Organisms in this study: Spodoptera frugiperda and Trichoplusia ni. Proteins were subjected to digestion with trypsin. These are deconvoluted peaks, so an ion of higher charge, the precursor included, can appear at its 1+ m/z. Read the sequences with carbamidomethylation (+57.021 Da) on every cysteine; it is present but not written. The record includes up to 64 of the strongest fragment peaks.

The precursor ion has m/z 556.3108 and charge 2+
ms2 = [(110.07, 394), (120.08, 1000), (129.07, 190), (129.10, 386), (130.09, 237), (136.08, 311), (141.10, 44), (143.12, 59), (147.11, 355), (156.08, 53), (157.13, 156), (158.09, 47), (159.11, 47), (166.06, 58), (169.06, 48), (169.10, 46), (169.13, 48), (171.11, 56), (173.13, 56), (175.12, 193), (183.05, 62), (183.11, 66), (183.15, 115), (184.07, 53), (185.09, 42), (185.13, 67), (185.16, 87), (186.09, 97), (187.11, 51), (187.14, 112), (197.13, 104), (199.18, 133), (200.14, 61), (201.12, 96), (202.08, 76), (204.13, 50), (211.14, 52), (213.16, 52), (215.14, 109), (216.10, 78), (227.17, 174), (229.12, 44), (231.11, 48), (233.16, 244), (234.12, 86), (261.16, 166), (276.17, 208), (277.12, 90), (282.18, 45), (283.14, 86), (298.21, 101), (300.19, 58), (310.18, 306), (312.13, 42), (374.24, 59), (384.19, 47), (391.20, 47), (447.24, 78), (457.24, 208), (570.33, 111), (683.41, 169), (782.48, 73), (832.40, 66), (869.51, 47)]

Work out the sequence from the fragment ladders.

Converting the precursor at m/z 556.3108 (2+) to neutral mass gives 1110.607 Da.

The y series goes from the C-terminus, and its starting value is water plus a proton (19.018):
y1 147.11: +128.09 = K
y2 310.18: +163.07 = Y
y3 457.24: +147.06 = F
y4 570.33: +113.09 = L/I
y5 683.41: +113.08 = L/I
y6 782.48: +99.07 = V
y7 869.51: +87.03 = S
Remainder from the last y ion to MH+: 242.10 = a gap that fits N + Q (order open)

Result: <gap 242.10>SVLLFYK, incomplete where a mass is shown. I and L are not distinguished.

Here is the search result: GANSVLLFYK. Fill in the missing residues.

Gap 242.10 -> GAN (242.102)
Calculated mass 1110.607 Da; observed 1110.607 Da.

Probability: 99%
Assignments: imm. F 120.08, b2 129.07, y1-18 129.10, y1-17 130.09, imm. Y 136.08, y1 147.11, int. SVL-18 282.18, int. SVL 300.19, y2 310.18, b4-18 312.13, int. LLF 374.24, y3 457.24, y4 570.33, y5 683.41, y6 782.48, y7 869.51